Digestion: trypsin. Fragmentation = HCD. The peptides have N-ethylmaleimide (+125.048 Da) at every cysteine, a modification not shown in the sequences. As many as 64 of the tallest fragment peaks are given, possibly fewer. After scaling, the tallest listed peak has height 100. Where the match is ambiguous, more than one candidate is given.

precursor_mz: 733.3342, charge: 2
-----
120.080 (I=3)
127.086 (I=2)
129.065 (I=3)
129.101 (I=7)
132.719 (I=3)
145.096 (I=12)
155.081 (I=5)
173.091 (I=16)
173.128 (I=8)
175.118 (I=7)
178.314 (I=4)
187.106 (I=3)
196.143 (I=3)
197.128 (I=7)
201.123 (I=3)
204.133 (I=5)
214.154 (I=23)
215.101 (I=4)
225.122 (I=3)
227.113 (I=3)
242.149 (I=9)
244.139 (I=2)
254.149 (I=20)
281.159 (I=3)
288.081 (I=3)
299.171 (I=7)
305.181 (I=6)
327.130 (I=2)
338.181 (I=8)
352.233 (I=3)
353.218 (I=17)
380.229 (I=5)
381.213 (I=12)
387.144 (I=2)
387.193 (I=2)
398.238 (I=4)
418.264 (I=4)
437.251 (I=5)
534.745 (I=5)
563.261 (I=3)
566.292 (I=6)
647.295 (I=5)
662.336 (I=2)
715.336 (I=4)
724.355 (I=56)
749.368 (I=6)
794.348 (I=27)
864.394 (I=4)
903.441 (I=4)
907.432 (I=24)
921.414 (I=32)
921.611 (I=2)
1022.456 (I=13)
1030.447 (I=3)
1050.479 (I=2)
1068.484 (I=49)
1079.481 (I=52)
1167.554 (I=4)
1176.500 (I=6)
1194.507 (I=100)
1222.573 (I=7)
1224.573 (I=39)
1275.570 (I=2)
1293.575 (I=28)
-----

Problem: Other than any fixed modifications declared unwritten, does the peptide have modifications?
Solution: None to report.

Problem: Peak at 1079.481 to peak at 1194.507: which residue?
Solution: gap=115.026; residue=aspartate (D); residue mass=115.027

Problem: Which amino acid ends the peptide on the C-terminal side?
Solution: Arginine, symbol R.

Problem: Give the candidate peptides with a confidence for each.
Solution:
1. ATVDGDLCEVYR: 99%

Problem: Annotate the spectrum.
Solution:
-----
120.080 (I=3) ?
127.086 (I=2) ?
129.065 (I=3) ?
129.101 (I=7) ?
132.719 (I=3) ?
145.096 (I=12) a(2)
155.081 (I=5) b(2)-18
173.091 (I=16) b(2)
173.128 (I=8) int. TV-28
175.118 (I=7) y(1)
178.314 (I=4) ?
187.106 (I=3) int. VD-28
196.143 (I=3) ?
197.128 (I=7) ?
201.123 (I=3) int. TV
204.133 (I=5) ?
214.154 (I=23) ?
215.101 (I=4) int. VD
225.122 (I=3) ?
227.113 (I=3) ?
242.149 (I=9) ?
244.139 (I=2) ?
254.149 (I=20) b(3)-18
281.159 (I=3) ?
288.081 (I=3) int. DGD
299.171 (I=7) ?
305.181 (I=6) ?
327.130 (I=2) ?
338.181 (I=8) y(2)
352.233 (I=3) ?
353.218 (I=17) ?
380.229 (I=5) ?
381.213 (I=12) ?
387.144 (I=2) ?
387.193 (I=2) ?
398.238 (I=4) ?
418.264 (I=4) ?
437.251 (I=5) y(3)
534.745 (I=5) ?
563.261 (I=3) ?
566.292 (I=6) y(4)
647.295 (I=5) y(10)^2
662.336 (I=2) ?
715.336 (I=4) ?
724.355 (I=56) ?
749.368 (I=6) ?
794.348 (I=27) y(5)
864.394 (I=4) ?
903.441 (I=4) ?
907.432 (I=24) y(6)
921.414 (I=32) ?
921.611 (I=2) ?
1022.456 (I=13) y(7)
1030.447 (I=3) ?
1050.479 (I=2) ?
1068.484 (I=49) ?
1079.481 (I=52) y(8)
1167.554 (I=4) ?
1176.500 (I=6) y(9)-18
1194.507 (I=100) y(9)
1222.573 (I=7) ?
1224.573 (I=39) ?
1275.570 (I=2) y(10)-18
1293.575 (I=28) y(10)
-----
Probable second peptide in the scan: QIGVFGDSEDLTGK, charge 2, m/z 733.36; its peaks: y(2) 204.133, b(2) 242.149, b(3) 299.171, y(3) 305.181, b(4) 398.238, y(4) 418.264, y(6) 662.336, y(7) 749.368, y(8) 864.394, y(9) 921.414, y(10) 1068.484, y(11) 1167.554, y(12) 1224.573